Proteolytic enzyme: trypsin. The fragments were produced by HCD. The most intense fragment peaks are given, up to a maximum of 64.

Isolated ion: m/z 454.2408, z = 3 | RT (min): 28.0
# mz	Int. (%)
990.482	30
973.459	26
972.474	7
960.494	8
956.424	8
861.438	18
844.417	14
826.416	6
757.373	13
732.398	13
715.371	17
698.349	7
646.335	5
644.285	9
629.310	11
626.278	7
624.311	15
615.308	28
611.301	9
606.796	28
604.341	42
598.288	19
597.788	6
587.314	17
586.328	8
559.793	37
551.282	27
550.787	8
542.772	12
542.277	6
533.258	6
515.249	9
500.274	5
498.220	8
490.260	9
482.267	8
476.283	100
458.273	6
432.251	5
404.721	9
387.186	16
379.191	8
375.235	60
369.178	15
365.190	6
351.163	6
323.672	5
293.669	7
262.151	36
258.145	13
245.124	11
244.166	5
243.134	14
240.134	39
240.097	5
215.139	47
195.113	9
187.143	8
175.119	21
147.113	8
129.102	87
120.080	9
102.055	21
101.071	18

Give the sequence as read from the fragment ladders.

In neutral form, the 3+ precursor at m/z 454.2408 has a mass of 1359.701 Da.

y ladder as read from the C-terminus, with water plus a proton (19.018) as the base:
y1 175.119: +156.101 = R
y2 262.151: +87.032 = S
y3 375.235: +113.084 = L/I
y4 476.283: +101.048 = T
y5 604.341: +128.058 = Q
y6 732.398: +128.057 = Q
y7 861.438: +129.040 = E
y8 990.482: +129.044 = E
From the last y ion to the whole peptide (MH+): 370.23 = a stretch of undetermined residues

b-ion ladder, read starting at the N-terminus, from a single proton (1.007):
b2 243.134: +242.127 = a gap, perhaps E + L/I, or K + N
b4 500.274: +257.140 = a gap, perhaps E + K, or R + T
b5 629.310: +129.036 = E
b6 757.373: +128.063 = Q

Across the two ladders, b 243.134 to the complement of y 990.482: 128.10 = K

That gives {242.127}KEEQQTLSR; these steps do not settle the rest. Leu and Ile weigh the same, so both are written L.

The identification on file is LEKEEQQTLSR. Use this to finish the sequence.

LE accounts for the 242.127 gap (calc. 242.127).
Total: 1359.699 Da calculated, 1359.701 Da from the precursor.

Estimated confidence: very high
Assignments: {"y4": 476.283, "y3": 375.235, "a2": 215.139, "y5": 604.341, "internal EK-H2O": 240.134, "y9²⁺": 559.793, "y2": 262.151, "y8": 990.482, "y10-H2O²⁺": 615.308, "y9-NH3²⁺": 551.282, "y8-NH3": 973.459, "y1": 175.119, "imm. E": 102.055, "y7": 861.438, "imm. Q": 101.071, "y5-NH3": 587.314, "y6-NH3": 715.371, "internal EKE": 387.186, "y10²⁺": 624.311, "internal EKE-H2O": 369.178, "y7-NH3": 844.417, "b2": 243.134, "b6": 757.373, "y6": 732.398, "internal EK": 258.145, "b5": 629.310, "y2-NH3": 245.124, "b5-H2O": 611.301, "internal KEEQ": 515.249, "b4-H2O": 482.267, "y9-H2O²⁺": 550.787, "y5-H2O": 586.328, "b6²⁺": 379.191, "y8-H2O": 972.474, "y5-H2O²⁺": 293.669, "y4-H2O": 458.273, "b4": 500.274}